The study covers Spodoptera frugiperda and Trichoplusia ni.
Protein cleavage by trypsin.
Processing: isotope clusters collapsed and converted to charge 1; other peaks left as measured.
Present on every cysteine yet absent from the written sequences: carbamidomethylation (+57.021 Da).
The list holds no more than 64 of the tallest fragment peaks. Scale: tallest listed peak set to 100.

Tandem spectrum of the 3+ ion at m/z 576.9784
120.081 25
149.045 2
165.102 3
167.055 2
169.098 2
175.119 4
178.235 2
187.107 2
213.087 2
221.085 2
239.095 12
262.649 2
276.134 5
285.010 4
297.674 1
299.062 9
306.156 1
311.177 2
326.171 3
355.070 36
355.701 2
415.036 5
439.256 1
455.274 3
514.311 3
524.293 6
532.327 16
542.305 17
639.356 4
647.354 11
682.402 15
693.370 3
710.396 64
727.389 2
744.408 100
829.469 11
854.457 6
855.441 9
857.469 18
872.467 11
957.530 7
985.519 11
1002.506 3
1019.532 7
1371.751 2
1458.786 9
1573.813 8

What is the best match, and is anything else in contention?
RLANSPAFQPDIIMR
Conf.: secure, 99%

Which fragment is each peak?
| m/z | ion |
|---|---|
| 120.081 | immonium F |
| 169.098 | int. PA |
| 175.119 | y1 |
| 213.087 | int. PD |
| 262.649 | b5-H2O 2+ |
| 276.134 | int. FQ |
| 306.156 | y2 |
| 311.177 | b6-H2O 2+ |
| 326.171 | int. PDI |
| 355.701 | b7 2+ |
| 439.256 | int. PDII |
| 455.274 | b4 |
| 514.311 | a5 |
| 524.293 | b5-H2O |
| 532.327 | y4 |
| 542.305 | b5 |
| 639.356 | b6 |
| 647.354 | y5 |
| 682.402 | a7 |
| 693.370 | b7-NH3 |
| 710.396 | b7 |
| 727.389 | y6-NH3 |
| 744.408 | y6 |
| 829.469 | a8 |
| 854.457 | y7-H2O |
| 855.441 | y7-NH3 |
| 857.469 | b8 |
| 872.467 | y7 |
| 957.530 | a9 |
| 985.519 | b9 |
| 1002.506 | y8-NH3 |
| 1019.532 | y8 |